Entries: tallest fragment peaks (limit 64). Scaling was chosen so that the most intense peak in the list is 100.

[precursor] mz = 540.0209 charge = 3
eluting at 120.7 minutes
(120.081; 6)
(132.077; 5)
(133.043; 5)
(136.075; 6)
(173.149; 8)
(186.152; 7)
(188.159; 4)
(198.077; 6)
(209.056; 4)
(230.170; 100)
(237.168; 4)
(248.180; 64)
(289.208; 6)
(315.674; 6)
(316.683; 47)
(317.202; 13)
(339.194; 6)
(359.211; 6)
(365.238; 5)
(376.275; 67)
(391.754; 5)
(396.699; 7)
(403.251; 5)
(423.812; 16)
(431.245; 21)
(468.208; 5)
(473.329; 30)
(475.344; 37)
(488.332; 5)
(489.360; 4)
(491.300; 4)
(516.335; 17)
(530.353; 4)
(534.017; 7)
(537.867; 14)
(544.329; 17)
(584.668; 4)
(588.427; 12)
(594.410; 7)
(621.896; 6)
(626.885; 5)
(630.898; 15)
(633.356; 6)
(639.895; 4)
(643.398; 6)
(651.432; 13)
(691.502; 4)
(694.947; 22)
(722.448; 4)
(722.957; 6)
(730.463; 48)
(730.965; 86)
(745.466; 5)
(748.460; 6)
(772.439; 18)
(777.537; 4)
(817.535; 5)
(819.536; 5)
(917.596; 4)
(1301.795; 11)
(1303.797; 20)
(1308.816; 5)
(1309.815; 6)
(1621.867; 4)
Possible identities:
- [+229.1629]-SNIVELK[+229.1629]K[+229.1629] - confident
Modifications: a TMT 6/10/11-plex tag on the N-terminus, a TMT 6/10/11-plex tag on K7 and a TMT 6/10/11-plex tag on K8; Molecular formula: C65[13C]12H135N14[15N]3O19; Calculated mass: 1617.0434 Da; Precursor error: -1.5 ppm; Cleavages seen: 6 of 7; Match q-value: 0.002; Order not fixed by the main ion series: L6-K7
Peak assignments:
230.170 → cleaved tag
289.208 → a1
317.202 → b1
376.275 → y1
403.251 → a2
423.812 → y3^2
431.245 → b2
488.332 → y4^2
516.335 → a3
534.017 → precursor-H2O^3
537.867 → y5^2
544.329 → b3
594.410 → y6^2
621.896 → b7^2
643.398 → b4
651.432 → y7^2
772.439 → b5

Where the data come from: Source organism: Homo sapiens. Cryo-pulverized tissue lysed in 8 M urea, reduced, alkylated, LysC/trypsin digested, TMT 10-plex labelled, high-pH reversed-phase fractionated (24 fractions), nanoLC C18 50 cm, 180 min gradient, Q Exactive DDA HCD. The sample: material: lung tissue; clinical group: never-smoker lung adenocarcinoma without EGFR or ALK alteration; extract: tryptic peptides, high-pH reversed-phase fraction, global proteome; fraction: 19. Protease: trypsin. Data were collected with HCD fragmentation on Q Exactive.